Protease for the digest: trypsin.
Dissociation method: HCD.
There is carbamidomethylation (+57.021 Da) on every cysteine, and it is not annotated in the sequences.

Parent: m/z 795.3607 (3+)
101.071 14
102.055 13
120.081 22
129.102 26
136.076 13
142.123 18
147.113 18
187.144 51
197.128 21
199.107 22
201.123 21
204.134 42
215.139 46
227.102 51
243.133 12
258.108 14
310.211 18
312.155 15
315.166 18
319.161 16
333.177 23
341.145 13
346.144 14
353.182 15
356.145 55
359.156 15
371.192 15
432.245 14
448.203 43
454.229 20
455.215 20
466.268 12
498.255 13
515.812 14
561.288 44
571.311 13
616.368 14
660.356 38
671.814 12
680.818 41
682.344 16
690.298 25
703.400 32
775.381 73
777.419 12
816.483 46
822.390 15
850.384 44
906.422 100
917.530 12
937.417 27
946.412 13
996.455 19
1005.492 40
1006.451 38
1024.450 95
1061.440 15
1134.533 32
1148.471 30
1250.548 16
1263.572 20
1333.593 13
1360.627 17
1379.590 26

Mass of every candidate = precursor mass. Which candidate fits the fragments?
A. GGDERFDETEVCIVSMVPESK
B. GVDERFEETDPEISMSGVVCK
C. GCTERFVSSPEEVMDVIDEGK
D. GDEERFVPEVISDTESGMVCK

GCTERFVSSPEEVMDVIDEGK, labeled C. Matches (b and y ions) = 1 for A, 1 for B, 19 for C and 1 for D.

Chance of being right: 99%
Peak labels:
102.055,imm E
120.081,imm F
129.102,y1-H2O
147.113,y1
199.107,int PE-CO
204.134,y2
227.102,int PE
315.166,y3-H2O
333.177,y3
346.144,int VMD
356.145,int PEE
371.192,int VSSP
448.203,y4
455.215,int PEEV
561.288,y5
660.356,y6
671.814,y12-H2O++
680.818,y12++
690.298,b12++
775.381,y7
822.390,a7
850.384,b7
906.422,y8
937.417,b8
996.455,a9
1005.492,y9
1024.450,b9
1134.533,y10
1250.548,b11
1263.572,y11
1360.627,y12
1379.590,b12